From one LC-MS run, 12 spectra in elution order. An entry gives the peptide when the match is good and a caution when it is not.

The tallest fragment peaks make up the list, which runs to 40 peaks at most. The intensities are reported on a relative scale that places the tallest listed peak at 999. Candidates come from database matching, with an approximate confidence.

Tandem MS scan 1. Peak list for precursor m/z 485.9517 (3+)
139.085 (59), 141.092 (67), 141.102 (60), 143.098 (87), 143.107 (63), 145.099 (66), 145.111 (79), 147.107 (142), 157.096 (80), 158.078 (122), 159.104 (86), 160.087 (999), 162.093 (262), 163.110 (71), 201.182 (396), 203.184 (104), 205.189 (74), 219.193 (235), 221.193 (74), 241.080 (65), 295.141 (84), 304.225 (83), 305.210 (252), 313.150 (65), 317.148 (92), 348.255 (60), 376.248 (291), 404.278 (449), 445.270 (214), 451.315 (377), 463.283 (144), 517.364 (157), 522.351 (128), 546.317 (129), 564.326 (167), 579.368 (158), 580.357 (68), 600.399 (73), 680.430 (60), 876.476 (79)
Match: [iTRAQ8plex]-VITEEEK[iTRAQ8plex], 75%; else [iTRAQ8plex]-ASWRAEK[iTRAQ8plex], 5%
Fragment matches (first sequence):
451.315: y1
580.357: y2
404.278: b1
517.364: b2
600.399: b3-H2O
305.210: tag ion

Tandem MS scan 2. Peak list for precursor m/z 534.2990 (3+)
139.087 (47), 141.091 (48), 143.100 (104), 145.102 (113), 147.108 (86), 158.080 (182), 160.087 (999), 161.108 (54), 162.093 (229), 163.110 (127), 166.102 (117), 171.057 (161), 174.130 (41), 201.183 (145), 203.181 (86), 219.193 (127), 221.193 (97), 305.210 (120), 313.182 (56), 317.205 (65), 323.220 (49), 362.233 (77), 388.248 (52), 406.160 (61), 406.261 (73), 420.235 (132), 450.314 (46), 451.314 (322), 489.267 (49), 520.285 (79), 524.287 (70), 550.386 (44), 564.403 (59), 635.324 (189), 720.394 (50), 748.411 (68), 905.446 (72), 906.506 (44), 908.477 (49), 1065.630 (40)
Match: [iTRAQ8plex]-DSQIC[Carbamidomethyl]ELK[iTRAQ8plex], 99%
Monoisotopic mass: 1599.8752 Da | Matched intensity: 19%
Fragment matches:
451.314: y1
564.403: y2
420.235: b1
635.324: b3
748.411: b4
305.210: tag ion

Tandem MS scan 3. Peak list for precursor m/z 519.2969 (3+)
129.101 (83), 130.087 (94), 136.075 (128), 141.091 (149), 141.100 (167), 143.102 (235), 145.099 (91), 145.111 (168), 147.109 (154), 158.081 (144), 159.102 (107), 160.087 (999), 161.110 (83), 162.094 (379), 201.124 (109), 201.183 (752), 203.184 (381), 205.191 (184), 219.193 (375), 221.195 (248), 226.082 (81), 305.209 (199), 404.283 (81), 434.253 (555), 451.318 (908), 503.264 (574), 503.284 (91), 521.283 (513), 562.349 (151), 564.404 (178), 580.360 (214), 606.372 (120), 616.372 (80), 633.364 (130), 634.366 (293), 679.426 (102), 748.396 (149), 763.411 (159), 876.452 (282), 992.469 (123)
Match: [iTRAQ8plex]-ESLENDLK[iTRAQ8plex], 99%
Monoisotopic mass: 1554.8715 Da | Matched intensity: 33% | From protein: Programmed cell death 6-interacting protein (Pdcd6ip, Q9WU78)
Fragment matches:
451.318: y1
564.404: y2
679.426: y3
434.253: b1
521.283: b2
634.366: b3
763.411: b4
992.469: b6
503.284: b2-H2O
616.372: b3-H2O
606.372: a3
305.209: tag ion

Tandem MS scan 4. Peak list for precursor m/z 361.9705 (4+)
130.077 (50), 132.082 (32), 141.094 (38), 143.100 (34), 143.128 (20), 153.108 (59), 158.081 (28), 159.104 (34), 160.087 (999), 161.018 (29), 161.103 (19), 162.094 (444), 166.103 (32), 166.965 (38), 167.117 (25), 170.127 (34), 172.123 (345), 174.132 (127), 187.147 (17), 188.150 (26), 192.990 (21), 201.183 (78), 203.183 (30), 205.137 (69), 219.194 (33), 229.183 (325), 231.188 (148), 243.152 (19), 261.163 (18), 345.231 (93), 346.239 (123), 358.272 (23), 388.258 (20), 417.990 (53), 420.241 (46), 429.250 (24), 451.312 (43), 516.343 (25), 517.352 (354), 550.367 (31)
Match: [iTRAQ8plex]-DGFVALSK[iTRAQ8plex], 85%
Monoisotopic mass: 1443.8547 Da | Matched intensity: 3% | From protein: ATP-dependent RNA helicase DDX1 (Ddx1, Q91VR5)
Fragment matches:
451.312: y1
420.241: b1
261.163: y2-NH3²⁺

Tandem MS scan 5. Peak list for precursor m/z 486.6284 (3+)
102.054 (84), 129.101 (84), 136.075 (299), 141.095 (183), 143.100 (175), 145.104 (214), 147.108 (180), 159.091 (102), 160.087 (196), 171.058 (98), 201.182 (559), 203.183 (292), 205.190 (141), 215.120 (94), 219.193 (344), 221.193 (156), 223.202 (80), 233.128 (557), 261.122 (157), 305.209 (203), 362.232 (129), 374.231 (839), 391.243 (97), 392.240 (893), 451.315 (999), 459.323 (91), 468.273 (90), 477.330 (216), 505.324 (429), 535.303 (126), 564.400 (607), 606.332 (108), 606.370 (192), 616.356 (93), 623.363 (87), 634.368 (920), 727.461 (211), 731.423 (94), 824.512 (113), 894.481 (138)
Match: [iTRAQ8plex]-SIEPYLK[iTRAQ8plex], 99%
Monoisotopic mass: 1456.8751 Da | Matched intensity: 59% | From protein: Succinate dehydrogenase [ubiquinone] iron-sulfur subunit, mitochondrial (Sdhb, Q9CQA3)
Fragment matches:
451.315: y1
564.400: y2
727.461: y3
824.512: y4
392.240: b1
505.324: b2
634.368: b3
731.423: b4
894.481: b5
468.273: y5-H2O²⁺
616.356: b3-H2O
477.330: a2
606.370: a3
233.128: internal-PY-CO
261.122: internal-PY
102.054: E immonium
136.075: Y immonium
305.209: tag ion

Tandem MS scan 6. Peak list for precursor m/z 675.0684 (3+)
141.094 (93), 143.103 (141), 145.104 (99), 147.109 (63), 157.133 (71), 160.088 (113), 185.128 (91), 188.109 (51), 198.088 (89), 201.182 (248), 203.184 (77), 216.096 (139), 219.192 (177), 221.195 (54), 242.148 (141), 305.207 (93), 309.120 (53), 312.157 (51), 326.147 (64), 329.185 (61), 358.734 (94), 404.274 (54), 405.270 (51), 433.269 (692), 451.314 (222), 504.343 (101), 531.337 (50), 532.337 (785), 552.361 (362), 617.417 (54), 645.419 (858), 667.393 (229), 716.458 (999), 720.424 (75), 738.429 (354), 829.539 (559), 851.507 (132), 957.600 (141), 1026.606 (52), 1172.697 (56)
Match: [iTRAQ8plex]-QVLALQSQLADTK[iTRAQ8plex], 99%
Monoisotopic mass: 2022.1935 Da | Matched intensity: 79% | From protein: Myosin-10 (Myh10, Q61879)
Fragment matches:
451.314: y1
552.361: y2
667.393: y3
738.429: y4
851.507: y5
433.269: b1
532.337: b2
645.419: b3
716.458: b4
829.539: b5
957.600: b6
1172.697: b8
720.424: y4-H2O
1026.606: b7-H2O
405.270: a1
504.343: a2
617.417: a3
157.133: internal-LA-CO
185.128: internal-LA
198.088: internal-QS-H2O
216.096: internal-QS
242.148: internal-LQ

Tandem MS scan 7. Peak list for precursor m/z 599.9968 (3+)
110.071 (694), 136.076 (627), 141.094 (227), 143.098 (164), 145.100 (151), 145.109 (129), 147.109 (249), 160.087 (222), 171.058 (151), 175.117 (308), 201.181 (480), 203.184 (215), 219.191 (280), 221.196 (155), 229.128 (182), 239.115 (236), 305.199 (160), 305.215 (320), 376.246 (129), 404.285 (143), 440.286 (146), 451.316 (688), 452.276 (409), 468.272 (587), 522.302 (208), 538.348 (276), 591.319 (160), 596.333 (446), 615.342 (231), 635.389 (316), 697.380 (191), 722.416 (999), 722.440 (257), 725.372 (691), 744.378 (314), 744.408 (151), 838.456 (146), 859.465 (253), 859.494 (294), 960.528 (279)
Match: [iTRAQ8plex]-YQEITHSIYLAR, 99%
Monoisotopic mass: 1796.9728 Da | Matched intensity: 50% | From protein: Tyrosine-protein kinase BAZ1B (Baz1b, Q9Z277)
Fragment matches:
175.117: y1
522.302: y4
635.389: y5
722.416: y6
859.465: y7
960.528: y8
468.272: b1
596.333: b2
725.372: b3
838.456: b4
229.128: y2-NH3
440.286: a1
697.380: a3
110.071: H immonium
136.076: Y immonium

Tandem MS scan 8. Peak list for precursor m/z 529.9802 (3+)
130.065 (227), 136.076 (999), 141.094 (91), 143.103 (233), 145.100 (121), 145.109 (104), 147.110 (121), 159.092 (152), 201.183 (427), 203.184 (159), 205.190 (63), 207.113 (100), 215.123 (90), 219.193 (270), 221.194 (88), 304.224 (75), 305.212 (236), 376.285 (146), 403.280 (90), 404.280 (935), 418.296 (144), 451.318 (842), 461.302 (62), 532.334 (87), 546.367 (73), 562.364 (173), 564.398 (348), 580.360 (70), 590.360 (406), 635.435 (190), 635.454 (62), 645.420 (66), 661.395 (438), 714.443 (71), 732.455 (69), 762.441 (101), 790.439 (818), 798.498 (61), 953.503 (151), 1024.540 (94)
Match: [iTRAQ8plex]-VWAEYALK[iTRAQ8plex], 99%
Monoisotopic mass: 1586.9282 Da | Matched intensity: 67% | From protein: Pre-mRNA-processing-splicing factor 8 (Prpf8, Q99PV0)
Fragment matches:
451.318: y1
564.398: y2
635.435: y3
798.498: y4
404.280: b1
590.360: b2
661.395: b3
790.439: b4
953.503: b5
1024.540: b6
376.285: a1
562.364: a2
762.441: a4
136.076: Y immonium
159.092: W immonium
305.212: tag ion

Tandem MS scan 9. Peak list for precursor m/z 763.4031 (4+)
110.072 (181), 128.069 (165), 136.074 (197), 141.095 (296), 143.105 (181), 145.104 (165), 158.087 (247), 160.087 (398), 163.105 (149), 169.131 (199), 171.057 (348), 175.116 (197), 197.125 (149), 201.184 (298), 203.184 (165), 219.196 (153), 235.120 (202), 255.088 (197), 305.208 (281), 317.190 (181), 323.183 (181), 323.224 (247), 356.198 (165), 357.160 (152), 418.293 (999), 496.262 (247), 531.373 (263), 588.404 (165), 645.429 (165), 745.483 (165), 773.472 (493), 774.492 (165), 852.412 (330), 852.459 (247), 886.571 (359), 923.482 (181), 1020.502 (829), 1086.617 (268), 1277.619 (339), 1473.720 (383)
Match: [iTRAQ8plex]-ILGGQLMSVSSSLPVEGAPAPQMPHSR, 90%
Monoisotopic mass: 3049.5996 Da | Matched intensity: 54% | From protein: 3'-5' exoribonuclease 1 (Eri1, Q7TMF2)
Fragment matches:
175.116: y1
496.262: y4
852.412: y7
1020.502: y9
1277.619: y12
1473.720: y14
418.293: b1
531.373: b2
588.404: b3
645.429: b4
773.472: b5
886.571: b6
1086.617: b8-H2O
745.483: a5
235.120: internal-PH
357.160: internal-PQM
110.072: H immonium

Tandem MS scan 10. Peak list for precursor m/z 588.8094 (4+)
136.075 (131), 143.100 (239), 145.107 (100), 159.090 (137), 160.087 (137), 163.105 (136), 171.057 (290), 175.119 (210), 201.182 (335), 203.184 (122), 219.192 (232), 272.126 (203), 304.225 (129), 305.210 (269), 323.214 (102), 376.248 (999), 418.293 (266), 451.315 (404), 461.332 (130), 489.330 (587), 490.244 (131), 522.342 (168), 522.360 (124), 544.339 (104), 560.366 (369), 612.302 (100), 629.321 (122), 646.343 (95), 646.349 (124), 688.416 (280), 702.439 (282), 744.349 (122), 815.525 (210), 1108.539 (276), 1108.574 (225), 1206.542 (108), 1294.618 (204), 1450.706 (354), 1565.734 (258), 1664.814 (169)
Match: [iTRAQ8plex]-ALAQVDGVADFTVDRWER, 99%
Monoisotopic mass: 2351.2177 Da | Matched intensity: 57% | From protein: Oxygen-dependent coproporphyrinogen-III oxidase, mitochondrial (Cpox, P36552)
Fragment matches:
175.119: y1
490.244: y3
646.343: y4
1108.539: y8
612.302: y9²⁺
1294.618: y10
1450.706: y12
1565.734: y13
1664.814: y14
376.248: b1
489.330: b2
560.366: b3
688.416: b4
629.321: y4-NH3
744.349: y5-NH3
1206.542: y9-NH3
461.332: a2
272.126: internal-VDG
159.090: W immonium
305.210: tag ion

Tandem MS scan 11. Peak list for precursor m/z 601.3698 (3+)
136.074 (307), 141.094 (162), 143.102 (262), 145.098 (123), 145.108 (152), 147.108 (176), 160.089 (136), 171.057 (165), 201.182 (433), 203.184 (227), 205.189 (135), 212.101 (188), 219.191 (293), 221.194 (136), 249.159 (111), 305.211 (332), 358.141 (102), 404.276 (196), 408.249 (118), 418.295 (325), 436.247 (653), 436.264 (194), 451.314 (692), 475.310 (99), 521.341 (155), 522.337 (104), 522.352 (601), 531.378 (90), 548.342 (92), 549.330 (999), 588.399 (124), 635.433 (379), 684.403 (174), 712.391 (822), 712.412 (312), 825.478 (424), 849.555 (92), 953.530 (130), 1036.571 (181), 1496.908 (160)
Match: [iTRAQ8plex]-MIYLQTLLAK[iTRAQ8plex], 99%
Monoisotopic mass: 1801.0997 Da | Matched intensity: 57% | From protein: Breakpoint cluster region protein (Bcr, Q6PAJ1)
Fragment matches:
451.314: y1
522.352: y2
635.433: y3
849.555: y5
436.247: b1
549.330: b2
712.391: b3
825.478: b4
953.530: b5
1036.571: b6-H2O
408.249: a1
521.341: a2
684.403: a3
136.074: Y immonium
305.211: tag ion

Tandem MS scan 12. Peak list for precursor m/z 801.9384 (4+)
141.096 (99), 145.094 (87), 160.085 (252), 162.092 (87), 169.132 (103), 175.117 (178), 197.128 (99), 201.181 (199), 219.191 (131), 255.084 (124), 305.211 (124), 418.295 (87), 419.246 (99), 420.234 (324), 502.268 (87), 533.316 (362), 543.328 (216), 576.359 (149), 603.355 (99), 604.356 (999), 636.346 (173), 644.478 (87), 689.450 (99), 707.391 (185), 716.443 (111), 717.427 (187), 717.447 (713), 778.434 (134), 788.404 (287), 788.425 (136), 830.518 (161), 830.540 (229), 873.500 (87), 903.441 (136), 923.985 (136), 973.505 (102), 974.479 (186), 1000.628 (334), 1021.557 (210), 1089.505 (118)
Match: [iTRAQ8plex]-DLAILLGMLDPVEK[iTRAQ8plex]DANNMPVTAR, 90%
Monoisotopic mass: 3203.7508 Da | Matched intensity: 54% | From protein: Peroxiredoxin-6 (Prdx6, Q6A0D0)
Fragment matches:
175.117: y1
543.328: y5
788.404: y7
973.505: y9
420.234: b1
533.316: b2
604.356: b3
717.447: b4
830.518: b5
1000.628: b7
576.359: a3
169.132: internal-PV-CO
197.128: internal-PV
305.211: tag ion

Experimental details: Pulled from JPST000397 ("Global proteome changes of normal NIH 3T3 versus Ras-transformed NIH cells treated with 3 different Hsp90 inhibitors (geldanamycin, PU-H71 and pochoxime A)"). The sample analysed here came from Mus musculus. Conditions of this sample: material: cultured fibroblast cells; time: 24 h treatment; medium: DMEM with 10% fetal bovine serum; mixed in run: normal NIH-3T3 and Ras-transformed NIH-3T3 cells treated with vehicle (DMSO), geldanamycin, PU-H71 or pochoxime A. Digest: trypsin. Acquisition was done on TripleTOF 5600.